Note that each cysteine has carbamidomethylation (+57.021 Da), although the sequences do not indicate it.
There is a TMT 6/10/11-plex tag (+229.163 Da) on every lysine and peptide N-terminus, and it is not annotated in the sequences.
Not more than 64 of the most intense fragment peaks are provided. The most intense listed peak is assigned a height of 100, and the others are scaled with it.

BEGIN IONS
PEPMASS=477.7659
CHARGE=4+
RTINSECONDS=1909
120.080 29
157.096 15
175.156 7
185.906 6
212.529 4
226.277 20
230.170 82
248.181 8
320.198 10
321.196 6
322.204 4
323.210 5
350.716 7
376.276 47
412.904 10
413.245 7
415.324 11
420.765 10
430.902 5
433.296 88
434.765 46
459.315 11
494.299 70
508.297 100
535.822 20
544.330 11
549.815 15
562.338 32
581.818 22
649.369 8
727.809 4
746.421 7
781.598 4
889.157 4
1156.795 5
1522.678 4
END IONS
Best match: ISNRPAFM[+15.9949]PSEGK (50%); LSNRPAFM[+15.9949]PSEGK (50%)
Measured neutral mass: 1907.034 Da
Ions assigned under the best match:
376.276: y1
433.296: y2
562.338: y3
649.369: y4
746.421: y5
544.330: b3
350.716: b4++
434.765: b6++
508.297: b7++
581.818: b8++
120.080: imm. F
230.170: whole tag

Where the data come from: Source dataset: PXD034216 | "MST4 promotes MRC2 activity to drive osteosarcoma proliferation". The specimen is from Homo sapiens. Recorded for this sample: strain: SaOS-2; material: osteosarcoma cells; tmt mix: MST4 overexpression and empty vector control, three replicates each. The digestion used trypsin. Instrument: Orbitrap Fusion; fragmentation: HCD.